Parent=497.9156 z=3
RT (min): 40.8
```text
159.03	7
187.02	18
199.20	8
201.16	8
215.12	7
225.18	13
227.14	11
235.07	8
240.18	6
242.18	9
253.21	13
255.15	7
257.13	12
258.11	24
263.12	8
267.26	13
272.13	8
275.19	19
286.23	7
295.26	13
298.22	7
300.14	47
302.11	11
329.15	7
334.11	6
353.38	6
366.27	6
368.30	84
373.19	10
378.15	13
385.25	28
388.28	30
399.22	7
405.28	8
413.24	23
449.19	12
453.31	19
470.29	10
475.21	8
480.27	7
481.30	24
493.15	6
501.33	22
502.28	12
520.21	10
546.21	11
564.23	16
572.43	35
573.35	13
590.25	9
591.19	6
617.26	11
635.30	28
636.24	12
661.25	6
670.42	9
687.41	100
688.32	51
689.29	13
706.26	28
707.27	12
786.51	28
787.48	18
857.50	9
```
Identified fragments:
m/z 275.19: y2 +QK
m/z 388.28: y3 +L
m/z 501.33: y4 +L
m/z 572.43: y5 +A
m/z 687.41: y6 +D
m/z 786.51: y7 +V
m/z 857.50: y8 +A
m/z 187.02: b2 +AD
m/z 302.11: b3 +D
m/z 449.19: b4 +F
m/z 564.23: b5 +D
m/z 635.30: b6 +A
m/z 706.26: b7 +A
m/z 670.42: y6-NH3
m/z 546.21: b5-H2O
m/z 617.26: b6-H2O
m/z 159.03: a2
m/z 573.35: y5+i
m/z 636.24: b6+i
m/z 688.32: y6+i
m/z 707.27: b7+i
m/z 787.48: y7+i
Sequence: ADDFDAAVDALLQK (very strong)
PTMs: none
Molecular formula: C65H102N16O24
Calculated monoisotopic mass: 1490.7253 Da
Precursor error: -0.2 ppm
Matched intensity: 47%
Backbone bonds with an ion: 11 of 13
Residues the ladder does not order: A1-D2, Q13-K14

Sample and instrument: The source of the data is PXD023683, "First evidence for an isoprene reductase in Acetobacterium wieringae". The sample: organism: enrichment culture (Acetobacterium wieringae and Comamonas sp.); material: cells; medium: H2/bicarbonate minimal medium; treatment: no isoprene; time: 10 days. Digestion protease: trypsin. Instrument: Orbitrap Fusion Lumos (fragmentation by HCD). MS2 resolution: low (0.5 m/z tolerance).